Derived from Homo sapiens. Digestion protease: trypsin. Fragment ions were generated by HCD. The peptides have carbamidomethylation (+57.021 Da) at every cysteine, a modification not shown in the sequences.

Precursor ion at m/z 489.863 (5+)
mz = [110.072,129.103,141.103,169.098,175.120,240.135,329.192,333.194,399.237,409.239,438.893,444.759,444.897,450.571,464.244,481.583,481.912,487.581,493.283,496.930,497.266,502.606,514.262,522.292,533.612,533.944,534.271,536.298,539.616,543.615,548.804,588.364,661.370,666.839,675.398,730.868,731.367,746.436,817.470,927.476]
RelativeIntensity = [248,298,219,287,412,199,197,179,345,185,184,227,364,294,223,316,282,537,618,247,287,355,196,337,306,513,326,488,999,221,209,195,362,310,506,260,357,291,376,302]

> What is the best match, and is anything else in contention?
RIEHLKEHSSDQPAAASVWKR (confidence 0.99)

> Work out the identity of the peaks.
{"y9++": 493.283, "b12+++": 487.581, "y5": 675.398, "b4": 536.298, "y1": 175.120, "y7": 817.470, "b11+++": 444.897, "b12++ M+1": 731.367, "b3": 399.237, "b8++": 522.292, "b11++": 666.839, "y6": 746.436, "int(PA)": 169.098, "b12++": 730.868, "H immonium": 110.072, "y8++": 444.759, "b14+++": 543.615, "int(PA-CO)": 141.103, "y10-NH3++": 548.804, "int(PAA)": 240.135, "y9+++": 329.192, "y4": 588.364, "y7++": 409.239}

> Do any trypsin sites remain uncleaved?
The peptide has 3, after R1, K6 and K20.

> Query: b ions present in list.
b3, b4, b8, b11, b12 and b14.